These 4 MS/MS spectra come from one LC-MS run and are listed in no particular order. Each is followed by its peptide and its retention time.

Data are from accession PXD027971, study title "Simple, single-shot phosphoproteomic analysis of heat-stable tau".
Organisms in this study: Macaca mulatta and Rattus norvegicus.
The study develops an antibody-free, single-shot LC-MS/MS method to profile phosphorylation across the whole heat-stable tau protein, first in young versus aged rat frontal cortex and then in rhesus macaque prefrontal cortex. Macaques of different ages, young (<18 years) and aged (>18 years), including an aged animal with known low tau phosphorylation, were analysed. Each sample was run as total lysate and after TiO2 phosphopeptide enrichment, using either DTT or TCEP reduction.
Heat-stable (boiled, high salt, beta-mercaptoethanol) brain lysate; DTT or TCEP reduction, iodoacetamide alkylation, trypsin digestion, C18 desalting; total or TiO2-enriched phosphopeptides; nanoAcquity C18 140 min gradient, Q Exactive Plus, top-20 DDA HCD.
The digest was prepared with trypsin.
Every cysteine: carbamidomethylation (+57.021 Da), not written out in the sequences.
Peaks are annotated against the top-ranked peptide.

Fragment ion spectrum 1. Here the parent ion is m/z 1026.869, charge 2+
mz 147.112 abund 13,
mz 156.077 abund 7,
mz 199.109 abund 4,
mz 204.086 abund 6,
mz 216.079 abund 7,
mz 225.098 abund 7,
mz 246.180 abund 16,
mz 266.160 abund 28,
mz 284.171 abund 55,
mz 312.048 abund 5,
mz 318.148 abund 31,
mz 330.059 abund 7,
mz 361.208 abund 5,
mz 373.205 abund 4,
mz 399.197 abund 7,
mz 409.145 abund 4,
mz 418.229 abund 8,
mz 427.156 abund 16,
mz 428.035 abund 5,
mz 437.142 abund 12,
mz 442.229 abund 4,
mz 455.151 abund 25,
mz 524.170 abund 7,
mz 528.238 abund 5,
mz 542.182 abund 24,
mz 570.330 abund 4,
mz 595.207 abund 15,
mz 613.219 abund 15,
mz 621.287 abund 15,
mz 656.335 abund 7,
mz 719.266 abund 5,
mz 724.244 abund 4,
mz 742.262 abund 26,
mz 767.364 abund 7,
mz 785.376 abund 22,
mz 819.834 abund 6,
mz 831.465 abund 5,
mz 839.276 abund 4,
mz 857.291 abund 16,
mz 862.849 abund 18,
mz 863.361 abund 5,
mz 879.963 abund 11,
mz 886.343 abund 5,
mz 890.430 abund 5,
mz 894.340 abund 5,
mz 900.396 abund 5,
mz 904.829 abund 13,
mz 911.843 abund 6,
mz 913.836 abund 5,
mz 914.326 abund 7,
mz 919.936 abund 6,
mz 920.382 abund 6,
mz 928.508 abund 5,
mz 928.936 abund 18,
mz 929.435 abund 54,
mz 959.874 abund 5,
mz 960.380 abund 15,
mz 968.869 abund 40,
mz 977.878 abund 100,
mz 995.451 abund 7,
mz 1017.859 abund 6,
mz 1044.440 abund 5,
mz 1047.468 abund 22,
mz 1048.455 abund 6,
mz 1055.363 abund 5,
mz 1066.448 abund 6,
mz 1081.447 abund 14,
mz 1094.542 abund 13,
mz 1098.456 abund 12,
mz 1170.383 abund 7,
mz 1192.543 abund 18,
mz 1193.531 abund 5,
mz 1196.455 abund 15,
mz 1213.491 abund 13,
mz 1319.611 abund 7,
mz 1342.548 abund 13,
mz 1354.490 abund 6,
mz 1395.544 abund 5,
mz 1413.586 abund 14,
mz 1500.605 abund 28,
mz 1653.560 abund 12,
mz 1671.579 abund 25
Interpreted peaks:
- 147.112: y1
- 225.098: SH internal
- 266.160: y2-H2O
- 284.171: y2
- 399.197: y3
- 427.156: a4
- 437.142: b4-H2O
- 455.151: b4
- 524.170: b5-H2O
- 528.238: y4
- 542.182: b5
- 595.207: b6-H2O
- 613.219: b6
- 656.335: y5
- 724.244: b7-H2O
- 742.262: b7
- 767.364: y6-H2O
- 785.376: y6
- 839.276: b8-H2O
- 857.291: b8
- 862.849: y15-H3PO4(2+)
- 900.396: y7
- 904.829: b16-H3PO4(2+)
- 911.843: y15(2+)
- 977.878: precursor-H3PO4(2+)
- 1017.859: precursor-H2O(2+)
- 1170.383: b11-H3PO4
- 1213.491: y10-H3PO4
- 1342.548: y11-H3PO4
- 1500.605: y13-H3PO4
- 1671.579: b15-H3PO4
Proposed peptide: DDSHSAEDS[+79.9663]EDEKEDHK (prob. 0.99)
Eluted at 22.2 min

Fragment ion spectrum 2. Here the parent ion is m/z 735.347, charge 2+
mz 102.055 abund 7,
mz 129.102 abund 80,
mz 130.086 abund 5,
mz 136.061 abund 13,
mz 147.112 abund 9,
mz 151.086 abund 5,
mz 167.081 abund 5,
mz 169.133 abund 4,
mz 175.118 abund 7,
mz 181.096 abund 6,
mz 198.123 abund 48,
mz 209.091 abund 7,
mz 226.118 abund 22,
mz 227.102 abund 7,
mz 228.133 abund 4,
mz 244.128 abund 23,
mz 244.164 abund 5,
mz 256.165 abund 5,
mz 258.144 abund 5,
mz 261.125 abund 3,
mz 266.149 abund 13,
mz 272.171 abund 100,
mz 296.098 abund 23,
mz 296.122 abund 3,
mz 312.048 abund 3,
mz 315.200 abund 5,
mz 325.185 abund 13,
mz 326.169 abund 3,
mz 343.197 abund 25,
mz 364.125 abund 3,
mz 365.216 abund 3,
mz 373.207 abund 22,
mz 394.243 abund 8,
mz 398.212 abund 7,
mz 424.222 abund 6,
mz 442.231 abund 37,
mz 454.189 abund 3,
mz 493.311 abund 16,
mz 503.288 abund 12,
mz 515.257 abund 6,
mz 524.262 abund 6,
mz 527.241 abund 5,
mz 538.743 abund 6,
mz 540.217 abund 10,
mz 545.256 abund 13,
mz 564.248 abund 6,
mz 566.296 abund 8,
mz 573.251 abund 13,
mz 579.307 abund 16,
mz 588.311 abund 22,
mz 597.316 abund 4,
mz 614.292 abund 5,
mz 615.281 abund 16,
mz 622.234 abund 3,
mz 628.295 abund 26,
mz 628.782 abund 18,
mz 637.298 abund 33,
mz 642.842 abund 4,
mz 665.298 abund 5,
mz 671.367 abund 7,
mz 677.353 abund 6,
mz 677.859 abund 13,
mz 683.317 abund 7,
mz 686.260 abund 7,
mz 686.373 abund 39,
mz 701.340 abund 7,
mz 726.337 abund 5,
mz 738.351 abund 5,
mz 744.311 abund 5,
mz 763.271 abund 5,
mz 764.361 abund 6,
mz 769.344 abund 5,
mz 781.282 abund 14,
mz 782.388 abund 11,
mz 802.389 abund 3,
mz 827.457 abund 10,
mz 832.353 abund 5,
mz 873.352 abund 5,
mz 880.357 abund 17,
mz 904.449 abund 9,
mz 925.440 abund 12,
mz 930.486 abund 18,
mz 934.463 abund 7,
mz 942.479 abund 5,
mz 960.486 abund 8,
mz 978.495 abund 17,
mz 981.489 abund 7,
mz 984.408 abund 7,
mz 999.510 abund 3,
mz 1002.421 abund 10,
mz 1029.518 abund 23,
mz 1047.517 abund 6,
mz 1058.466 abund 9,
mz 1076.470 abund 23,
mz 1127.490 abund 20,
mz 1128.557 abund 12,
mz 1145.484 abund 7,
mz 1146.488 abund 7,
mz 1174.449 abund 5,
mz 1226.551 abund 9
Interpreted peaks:
- 102.055: Imm-E
- 129.102: y1-H2O
- 130.086: y1-NH3
- 147.112: y1
- 226.118: b2-H2O
- 227.102: b2-NH3
- 244.128: b2
- 258.144: y2-H2O
- 315.200: a3
- 325.185: b3-H2O
- 326.169: b3-NH3
- 343.197: b3
- 373.207: y3
- 442.231: y4-H3PO4
- 515.257: y10-H3PO4(2+)
- 527.241: b5-H2O
- 545.256: b5
- 564.248: y10(2+)
- 671.367: y6-H3PO4
- 701.340: b7
- 726.337: precursor-H2O(2+)
- 769.344: y6
- 802.389: b8
- 827.457: y8-H3PO4
- 925.440: y8
- 930.486: b9
- 942.479: y9-H3PO4
- 999.510: b10-H3PO4
- 1029.518: y10-H3PO4
- 1127.490: y10
- 1226.551: y11
Proposed peptide: DKVSDGVTKS[+79.9663]PEK (prob. 0.99)
Eluted at 29.3 min

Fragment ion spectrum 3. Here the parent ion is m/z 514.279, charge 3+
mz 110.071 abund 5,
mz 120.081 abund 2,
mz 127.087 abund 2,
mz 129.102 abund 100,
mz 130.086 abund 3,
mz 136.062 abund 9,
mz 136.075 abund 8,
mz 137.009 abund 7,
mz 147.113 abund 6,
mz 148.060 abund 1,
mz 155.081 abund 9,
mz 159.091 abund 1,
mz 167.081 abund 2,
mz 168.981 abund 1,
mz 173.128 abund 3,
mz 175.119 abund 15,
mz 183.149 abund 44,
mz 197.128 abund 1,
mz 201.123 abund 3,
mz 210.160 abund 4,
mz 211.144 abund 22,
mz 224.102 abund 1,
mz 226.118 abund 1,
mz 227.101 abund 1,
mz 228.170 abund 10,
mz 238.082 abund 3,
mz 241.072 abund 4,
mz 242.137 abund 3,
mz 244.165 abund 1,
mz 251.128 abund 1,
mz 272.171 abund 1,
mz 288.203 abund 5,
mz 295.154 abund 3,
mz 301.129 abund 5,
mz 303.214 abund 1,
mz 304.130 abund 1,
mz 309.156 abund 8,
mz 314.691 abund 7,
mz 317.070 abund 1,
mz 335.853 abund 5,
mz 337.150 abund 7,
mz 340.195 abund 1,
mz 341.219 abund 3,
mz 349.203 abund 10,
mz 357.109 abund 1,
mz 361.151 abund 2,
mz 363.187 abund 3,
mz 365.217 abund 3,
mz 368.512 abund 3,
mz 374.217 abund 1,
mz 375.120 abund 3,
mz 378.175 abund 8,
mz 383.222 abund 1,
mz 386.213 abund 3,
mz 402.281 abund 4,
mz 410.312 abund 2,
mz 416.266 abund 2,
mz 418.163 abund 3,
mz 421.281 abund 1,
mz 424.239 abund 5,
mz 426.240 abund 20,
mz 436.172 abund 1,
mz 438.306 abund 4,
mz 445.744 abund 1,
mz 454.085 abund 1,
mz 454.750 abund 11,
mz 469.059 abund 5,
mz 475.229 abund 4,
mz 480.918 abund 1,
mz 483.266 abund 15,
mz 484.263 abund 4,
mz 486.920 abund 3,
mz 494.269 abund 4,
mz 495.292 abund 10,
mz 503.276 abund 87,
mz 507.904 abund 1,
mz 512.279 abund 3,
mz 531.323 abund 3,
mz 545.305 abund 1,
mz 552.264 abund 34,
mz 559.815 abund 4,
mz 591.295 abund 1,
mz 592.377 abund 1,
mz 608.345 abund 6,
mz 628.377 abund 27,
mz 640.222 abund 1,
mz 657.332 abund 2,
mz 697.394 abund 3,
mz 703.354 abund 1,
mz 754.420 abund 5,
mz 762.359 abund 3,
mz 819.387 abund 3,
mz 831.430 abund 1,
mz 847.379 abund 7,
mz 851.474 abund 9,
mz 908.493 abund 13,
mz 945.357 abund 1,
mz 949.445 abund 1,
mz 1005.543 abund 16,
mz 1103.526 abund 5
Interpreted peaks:
- 127.087: PG-CO internal
- 155.081: PG internal
- 175.119: y1
- 197.128: VP internal
- 210.160: b2-H2O
- 211.144: b2-NH3
- 227.101: PE internal
- 228.170: b2
- 303.214: y2
- 309.156: PGPG internal
- 314.691: y5(2+)
- 349.203: y6-H3PO4(2+)
- 365.217: b8-NH3(2+)
- 402.281: y3
- 410.312: a4
- 421.281: b4-NH3
- 426.240: y8-H3PO4(2+)
- 438.306: b4
- 454.750: y9-H3PO4(2+)
- 475.229: y8(2+)
- 503.276: y10-H3PO4(2+)
- 531.323: y4
- 552.264: y10(2+)
- 559.815: y11-H3PO4(2+)
- 592.377: b6
- 608.345: y12-H3PO4(2+)
- 628.377: y5
- 657.332: y12(2+)
- 697.394: y6-H3PO4
- 754.420: y7-H3PO4
- 851.474: y8-H3PO4
- 908.493: y9-H3PO4
- 949.445: y8
- 1005.543: y10-H3PO4
- 1103.526: y10
Proposed peptide: KVPLPGPGS[+79.9663]PEVKR (prob. 0.99)
Eluted at 66.0 min

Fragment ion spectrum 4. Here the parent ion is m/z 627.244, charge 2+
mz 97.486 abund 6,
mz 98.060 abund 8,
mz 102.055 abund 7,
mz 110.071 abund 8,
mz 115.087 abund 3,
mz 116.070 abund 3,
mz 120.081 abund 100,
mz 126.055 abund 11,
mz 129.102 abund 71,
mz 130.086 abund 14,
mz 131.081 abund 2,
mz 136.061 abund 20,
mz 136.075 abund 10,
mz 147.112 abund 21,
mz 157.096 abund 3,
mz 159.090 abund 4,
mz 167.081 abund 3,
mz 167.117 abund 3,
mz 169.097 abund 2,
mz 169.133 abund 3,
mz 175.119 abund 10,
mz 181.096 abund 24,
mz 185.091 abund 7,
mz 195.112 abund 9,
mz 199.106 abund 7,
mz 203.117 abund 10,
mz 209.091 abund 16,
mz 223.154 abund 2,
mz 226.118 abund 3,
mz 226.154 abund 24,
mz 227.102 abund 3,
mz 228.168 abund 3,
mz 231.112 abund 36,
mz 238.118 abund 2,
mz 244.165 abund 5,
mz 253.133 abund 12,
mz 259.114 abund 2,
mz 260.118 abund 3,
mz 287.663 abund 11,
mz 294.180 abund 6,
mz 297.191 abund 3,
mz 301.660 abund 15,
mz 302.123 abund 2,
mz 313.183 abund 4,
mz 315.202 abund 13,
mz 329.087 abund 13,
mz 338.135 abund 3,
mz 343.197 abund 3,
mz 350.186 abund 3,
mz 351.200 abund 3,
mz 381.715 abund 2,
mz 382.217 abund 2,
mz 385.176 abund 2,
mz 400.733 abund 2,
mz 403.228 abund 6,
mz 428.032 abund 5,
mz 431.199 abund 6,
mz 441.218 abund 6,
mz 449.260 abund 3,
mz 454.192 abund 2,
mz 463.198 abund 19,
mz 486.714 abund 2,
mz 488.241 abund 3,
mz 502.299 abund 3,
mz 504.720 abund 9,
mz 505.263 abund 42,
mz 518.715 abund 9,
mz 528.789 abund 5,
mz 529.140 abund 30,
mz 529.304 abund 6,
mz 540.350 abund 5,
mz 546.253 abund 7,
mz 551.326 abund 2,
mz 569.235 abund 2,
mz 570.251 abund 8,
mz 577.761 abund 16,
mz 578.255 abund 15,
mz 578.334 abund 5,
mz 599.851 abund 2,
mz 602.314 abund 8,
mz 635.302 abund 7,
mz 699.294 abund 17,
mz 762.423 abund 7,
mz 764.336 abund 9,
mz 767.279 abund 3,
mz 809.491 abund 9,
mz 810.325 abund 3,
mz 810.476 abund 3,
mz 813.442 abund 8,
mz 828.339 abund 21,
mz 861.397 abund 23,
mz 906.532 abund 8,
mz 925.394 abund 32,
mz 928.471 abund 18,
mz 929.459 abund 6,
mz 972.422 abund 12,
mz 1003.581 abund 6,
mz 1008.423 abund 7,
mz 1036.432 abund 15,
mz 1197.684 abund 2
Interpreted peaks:
- 102.055: Imm-E
- 120.081: Imm-F
- 129.102: y1-H2O
- 130.086: y1-NH3
- 147.112: y1
- 231.112: b2-H3PO4
- 294.180: y2
- 329.087: b2
- 431.199: y7-CH4SO(2+)
- 441.218: y3
- 454.192: y7-H2O(2+)
- 463.198: y7(2+)
- 504.720: y8-H3PO4(2+)
- 570.251: y4
- 578.255: precursor-H3PO4(2+)
- 635.302: y5-CH4SO
- 699.294: y5
- 810.325: y6-H2O
- 828.339: y6
- 861.397: y7-CH4SO
- 925.394: y7
- 1008.423: y8-H3PO4
Proposed peptide: FT[+79.9663]PEEEM[+15.9949]FK (prob. 0.99)
Eluted at 70.6 min